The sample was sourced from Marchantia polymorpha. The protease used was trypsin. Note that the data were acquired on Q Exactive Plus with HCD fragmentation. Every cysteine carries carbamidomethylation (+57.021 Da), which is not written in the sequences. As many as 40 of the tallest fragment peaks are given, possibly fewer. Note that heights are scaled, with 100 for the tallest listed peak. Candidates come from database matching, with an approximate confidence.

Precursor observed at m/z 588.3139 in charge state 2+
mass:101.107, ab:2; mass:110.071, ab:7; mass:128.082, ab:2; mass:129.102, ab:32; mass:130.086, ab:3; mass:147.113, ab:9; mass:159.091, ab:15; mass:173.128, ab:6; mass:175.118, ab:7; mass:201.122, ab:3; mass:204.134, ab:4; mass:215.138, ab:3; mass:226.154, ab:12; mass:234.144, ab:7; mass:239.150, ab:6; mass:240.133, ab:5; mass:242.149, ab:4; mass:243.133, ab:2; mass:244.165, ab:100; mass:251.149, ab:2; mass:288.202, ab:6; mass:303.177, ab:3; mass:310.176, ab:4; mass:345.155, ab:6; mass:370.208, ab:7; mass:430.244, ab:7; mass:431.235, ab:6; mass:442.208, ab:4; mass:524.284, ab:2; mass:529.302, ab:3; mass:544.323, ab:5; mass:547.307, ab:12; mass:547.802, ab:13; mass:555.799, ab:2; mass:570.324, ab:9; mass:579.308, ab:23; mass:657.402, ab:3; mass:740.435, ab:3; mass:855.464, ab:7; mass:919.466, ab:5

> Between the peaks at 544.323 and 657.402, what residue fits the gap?
A difference of 113.079 is observed; it matches leucine or isoleucine (L/I), residue mass 113.084.

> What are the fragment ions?
101.107 is imm(K), 175.118 is y1, 239.150 is b2-H2O, 240.133 is b2-NH3, 303.177 is y2, 431.235 is y3, 524.284 is y8 2+, 544.323 is y4, 579.308 is precursor-H2O 2+, 657.402 is y5, 740.435 is y6-CH4SO, 855.464 is y7-CH4SO, 919.466 is y7

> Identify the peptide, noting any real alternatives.
QKDM(ox)LLQQR (secure)

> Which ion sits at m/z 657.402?
That's y5 at m/z 657.402, in other words the last 5 residues (LLQQR), charge 1+.

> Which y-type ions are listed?
y1, y2, y3, y4, y5, y7 and y8.

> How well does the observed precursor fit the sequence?
The error is +0.3 ppm relative to the theoretical m/z of 588.3137.

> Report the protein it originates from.
glutamine--tRNA ligase (AXG93_1615s1570, A0A176VVR5), residues 144 to 152; it is shared, with other genes numbering 1.